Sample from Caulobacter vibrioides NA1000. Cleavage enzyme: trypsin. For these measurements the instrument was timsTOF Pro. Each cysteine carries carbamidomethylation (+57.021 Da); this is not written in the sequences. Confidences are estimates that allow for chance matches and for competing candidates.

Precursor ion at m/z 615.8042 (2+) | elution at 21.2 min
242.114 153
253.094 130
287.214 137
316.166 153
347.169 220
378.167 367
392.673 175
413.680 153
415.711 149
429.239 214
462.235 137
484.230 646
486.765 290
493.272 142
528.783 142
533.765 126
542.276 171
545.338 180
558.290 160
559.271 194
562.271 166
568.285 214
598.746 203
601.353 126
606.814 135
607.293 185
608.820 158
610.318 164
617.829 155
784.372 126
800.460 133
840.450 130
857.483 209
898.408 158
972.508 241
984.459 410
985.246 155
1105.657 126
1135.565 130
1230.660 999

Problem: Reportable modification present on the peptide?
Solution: No, there is none to report.

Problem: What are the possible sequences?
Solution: {"FVSLYHHDGR": "99%"}

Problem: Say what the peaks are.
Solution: 316.166 (b3-H2O), 347.169 (y3), 392.673 (y6²⁺), 484.230 (y4), 533.765 (y9-NH3²⁺), 542.276 (y9²⁺), 607.293 (parent-NH3²⁺), 610.318 (b5), 984.459 (y8)